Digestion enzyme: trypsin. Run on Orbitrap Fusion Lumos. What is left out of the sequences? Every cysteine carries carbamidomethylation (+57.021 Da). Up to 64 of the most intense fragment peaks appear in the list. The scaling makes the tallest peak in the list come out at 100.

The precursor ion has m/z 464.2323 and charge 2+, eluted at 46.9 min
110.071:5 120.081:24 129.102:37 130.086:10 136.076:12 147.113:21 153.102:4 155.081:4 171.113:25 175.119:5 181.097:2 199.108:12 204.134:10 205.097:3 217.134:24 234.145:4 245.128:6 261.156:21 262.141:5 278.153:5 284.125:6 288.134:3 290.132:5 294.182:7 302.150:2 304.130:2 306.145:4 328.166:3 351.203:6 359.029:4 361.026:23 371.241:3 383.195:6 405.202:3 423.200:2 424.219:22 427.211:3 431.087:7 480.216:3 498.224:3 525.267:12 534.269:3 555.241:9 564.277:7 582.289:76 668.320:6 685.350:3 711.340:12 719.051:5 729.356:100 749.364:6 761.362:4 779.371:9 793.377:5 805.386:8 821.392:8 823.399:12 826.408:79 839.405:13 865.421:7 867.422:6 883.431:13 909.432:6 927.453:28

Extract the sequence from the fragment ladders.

For precursor m/z 464.2323 and charge 2+: neutral mass 926.450 Da.

The y series goes from the C-terminus, and its starting value is water plus a proton (19.018):
y1 147.113: +128.095 = K
y2 204.134: +57.021 = G
y3 261.156: +57.022 = G
y4 424.219: +163.063 = Y
y5 525.267: +101.048 = T
y6 582.289: +57.022 = G
y7 729.356: +147.067 = F
y8 826.408: +97.052 = P
Taking the last y ion from MH+ leaves 101.05 = T

The match is TPFGTYGGK (calculated mass 926.450 Da).

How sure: near certain, 99%
Labelled peaks:
y1 147.113
y2 204.134
y3 261.156
y4 424.219
y5 525.267
y6 582.289
y7 729.356
y8 826.408
b2 199.108
y1-H2O 129.102
y1-NH3 130.086
y6-H2O 564.277
y7-H2O 711.340
b2-H2O 181.097
b3-H2O 328.166
a2 171.113
prec 927.453
FG internal 205.097
PF-CO internal 217.134
PF internal 245.128
FGT-H2O internal 288.134
PFG internal 302.150
FGT internal 306.145
imm(F) 120.081
imm(Y) 136.076